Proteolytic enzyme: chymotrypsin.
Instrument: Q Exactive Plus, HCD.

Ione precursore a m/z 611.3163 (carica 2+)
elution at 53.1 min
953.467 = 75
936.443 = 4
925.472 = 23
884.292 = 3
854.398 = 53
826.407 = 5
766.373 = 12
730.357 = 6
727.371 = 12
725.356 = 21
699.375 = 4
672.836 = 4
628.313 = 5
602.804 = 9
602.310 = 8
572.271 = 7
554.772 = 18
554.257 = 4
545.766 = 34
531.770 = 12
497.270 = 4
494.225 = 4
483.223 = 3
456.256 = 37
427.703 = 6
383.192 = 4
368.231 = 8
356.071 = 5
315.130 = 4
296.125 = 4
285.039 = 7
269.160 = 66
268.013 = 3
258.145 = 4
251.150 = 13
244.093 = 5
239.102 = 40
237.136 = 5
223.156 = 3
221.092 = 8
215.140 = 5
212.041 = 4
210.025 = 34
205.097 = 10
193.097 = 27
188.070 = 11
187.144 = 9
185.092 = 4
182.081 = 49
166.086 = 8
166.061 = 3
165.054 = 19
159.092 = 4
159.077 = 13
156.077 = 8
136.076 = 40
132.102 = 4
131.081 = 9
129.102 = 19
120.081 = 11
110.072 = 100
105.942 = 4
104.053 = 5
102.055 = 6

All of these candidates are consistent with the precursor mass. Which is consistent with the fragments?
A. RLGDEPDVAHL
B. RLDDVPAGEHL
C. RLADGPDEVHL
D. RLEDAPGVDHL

C, RLADGPDEVHL.

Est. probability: 0.99
Explained peaks: 110.072 (H immonium), 953.467 (b9), 269.160 (y2), 854.398 (b8), 456.256 (b4), 545.766 (b10²⁺), 925.472 (a9), 725.356 (b7), 251.150 (y2-H2O), 766.373 (y7), 602.804 (precursor-NH3²⁺), 368.231 (y3), 602.310 (precursor-H2O²⁺), 102.055 (E immonium), 427.703 (b8²⁺), 237.136 (int. VH), 244.093 (int. ADG), 826.407 (a8), 497.270 (y4), 132.102 (y1), 936.443 (b9-NH3)